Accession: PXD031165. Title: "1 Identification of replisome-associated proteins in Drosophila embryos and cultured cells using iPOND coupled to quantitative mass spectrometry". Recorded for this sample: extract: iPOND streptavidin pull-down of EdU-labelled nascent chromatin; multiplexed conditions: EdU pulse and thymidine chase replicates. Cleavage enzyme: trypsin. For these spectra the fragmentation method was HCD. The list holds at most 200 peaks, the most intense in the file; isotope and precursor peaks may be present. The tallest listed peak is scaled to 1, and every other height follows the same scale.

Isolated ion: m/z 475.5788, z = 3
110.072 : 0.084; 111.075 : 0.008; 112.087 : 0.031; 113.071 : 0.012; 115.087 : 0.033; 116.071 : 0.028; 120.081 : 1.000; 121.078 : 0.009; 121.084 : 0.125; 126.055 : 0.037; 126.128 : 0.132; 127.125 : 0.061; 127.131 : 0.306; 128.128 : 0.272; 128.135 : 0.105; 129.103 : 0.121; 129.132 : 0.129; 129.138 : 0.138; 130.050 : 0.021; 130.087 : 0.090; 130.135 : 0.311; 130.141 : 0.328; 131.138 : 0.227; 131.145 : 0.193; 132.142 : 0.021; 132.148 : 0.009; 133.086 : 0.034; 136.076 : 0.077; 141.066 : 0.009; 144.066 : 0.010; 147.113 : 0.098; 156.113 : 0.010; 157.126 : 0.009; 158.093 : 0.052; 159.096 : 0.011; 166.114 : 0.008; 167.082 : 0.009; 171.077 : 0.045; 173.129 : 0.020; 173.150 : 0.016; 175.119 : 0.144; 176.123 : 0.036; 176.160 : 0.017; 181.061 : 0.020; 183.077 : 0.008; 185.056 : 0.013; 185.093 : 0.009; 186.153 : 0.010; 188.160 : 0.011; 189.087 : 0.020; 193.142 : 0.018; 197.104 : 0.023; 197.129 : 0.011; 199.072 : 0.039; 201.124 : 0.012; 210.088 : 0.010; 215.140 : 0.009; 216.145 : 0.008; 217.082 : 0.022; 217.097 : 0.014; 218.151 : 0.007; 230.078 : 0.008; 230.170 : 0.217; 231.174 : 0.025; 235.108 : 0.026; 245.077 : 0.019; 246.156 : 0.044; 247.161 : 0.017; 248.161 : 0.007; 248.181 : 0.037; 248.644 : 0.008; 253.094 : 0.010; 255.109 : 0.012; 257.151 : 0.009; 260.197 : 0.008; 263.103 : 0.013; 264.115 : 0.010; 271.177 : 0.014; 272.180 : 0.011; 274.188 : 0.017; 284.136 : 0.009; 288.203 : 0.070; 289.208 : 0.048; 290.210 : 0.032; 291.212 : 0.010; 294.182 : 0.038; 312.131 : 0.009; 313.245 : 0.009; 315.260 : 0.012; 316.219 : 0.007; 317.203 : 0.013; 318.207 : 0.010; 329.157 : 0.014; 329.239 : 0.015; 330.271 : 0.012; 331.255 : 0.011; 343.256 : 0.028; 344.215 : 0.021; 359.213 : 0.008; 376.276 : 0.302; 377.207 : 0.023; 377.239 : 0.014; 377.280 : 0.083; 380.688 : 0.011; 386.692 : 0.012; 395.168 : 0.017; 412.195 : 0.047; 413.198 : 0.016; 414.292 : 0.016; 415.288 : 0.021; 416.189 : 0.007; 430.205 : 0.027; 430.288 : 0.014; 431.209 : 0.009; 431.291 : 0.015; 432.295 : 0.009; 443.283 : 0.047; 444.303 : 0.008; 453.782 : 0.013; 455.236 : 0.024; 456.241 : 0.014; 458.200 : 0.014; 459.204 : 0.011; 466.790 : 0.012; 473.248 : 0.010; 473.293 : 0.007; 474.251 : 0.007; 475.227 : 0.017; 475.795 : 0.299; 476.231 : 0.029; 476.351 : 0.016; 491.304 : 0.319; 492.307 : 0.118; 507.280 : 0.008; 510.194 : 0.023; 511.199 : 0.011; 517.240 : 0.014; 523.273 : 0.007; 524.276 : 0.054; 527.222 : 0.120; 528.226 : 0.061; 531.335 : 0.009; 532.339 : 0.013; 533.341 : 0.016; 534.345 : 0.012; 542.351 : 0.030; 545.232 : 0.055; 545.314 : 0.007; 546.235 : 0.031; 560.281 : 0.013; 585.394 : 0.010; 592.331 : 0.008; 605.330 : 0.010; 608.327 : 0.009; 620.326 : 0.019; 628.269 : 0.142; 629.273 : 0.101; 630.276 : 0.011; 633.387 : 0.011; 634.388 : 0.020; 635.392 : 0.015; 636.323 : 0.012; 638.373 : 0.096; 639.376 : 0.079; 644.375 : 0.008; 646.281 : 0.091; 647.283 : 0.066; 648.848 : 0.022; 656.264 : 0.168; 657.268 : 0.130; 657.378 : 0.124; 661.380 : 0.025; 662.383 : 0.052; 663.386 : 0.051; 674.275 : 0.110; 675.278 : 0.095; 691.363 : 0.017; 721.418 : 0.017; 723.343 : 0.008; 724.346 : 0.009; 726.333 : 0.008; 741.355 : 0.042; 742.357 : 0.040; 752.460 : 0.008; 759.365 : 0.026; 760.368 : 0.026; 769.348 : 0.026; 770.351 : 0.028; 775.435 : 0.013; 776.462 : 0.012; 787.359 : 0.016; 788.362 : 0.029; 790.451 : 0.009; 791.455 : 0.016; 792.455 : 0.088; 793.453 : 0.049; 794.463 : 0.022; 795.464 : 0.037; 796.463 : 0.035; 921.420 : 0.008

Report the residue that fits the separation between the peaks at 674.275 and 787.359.
Measured gap 113.084 versus residue mass 113.084: a match to leucine or isoleucine (L/I).

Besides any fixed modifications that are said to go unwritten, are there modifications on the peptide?
Yes. Modification list: a TMT 6/10/11-plex tag on K10.

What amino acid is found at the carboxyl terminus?
Residue: lysine (K).

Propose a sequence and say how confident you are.
- ESGRDELFDK[TMT6plex], high

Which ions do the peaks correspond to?
112.09 imm. R-NH3; 120.08 imm. F; 121.08 imm. F iso1; 126.13 reporter ion; 127.13 reporter ion; 127.13 reporter ion; 128.13 reporter ion; 128.14 reporter ion; 129.13 reporter ion; 129.14 reporter ion; 130.14 reporter ion; 130.14 reporter ion; 131.14 reporter ion; 131.15 reporter ion; 132.14 reporter ion iso1; 132.15 reporter ion iso1; 189.09 a2; 199.07 b2-H2O; 217.08 b2; 230.17 tag ion; 231.17 tag ion iso1; 235.11 int. FD-CO; 245.08 int. DE; 246.16 y2++; 263.10 int. FD; 264.12 b5-H2O++; 329.16 int. GRD; 376.28 y1; 377.28 y1 iso1; 412.20 b4-H2O; 413.20 b4-H2O iso1; 416.19 int. SGRD; 430.21 b4; 431.21 b4 iso1; 458.20 int. GRDE; 473.29 y2-H2O; 491.30 y2; 492.31 y2 iso1; 517.24 a5; 527.22 b5-H2O; 528.23 b5-H2O iso1; 545.23 b5; 546.24 b5 iso1; 638.37 y3; 639.38 y3 iso1; 646.28 a6; 647.28 a6 iso1; 656.26 b6-H2O; 657.27 b6-H2O iso1; 674.28 b6; 675.28 b6 iso1; 759.37 a7; 769.35 b7-H2O; 787.36 b7

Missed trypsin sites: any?
1, C-terminal to R4.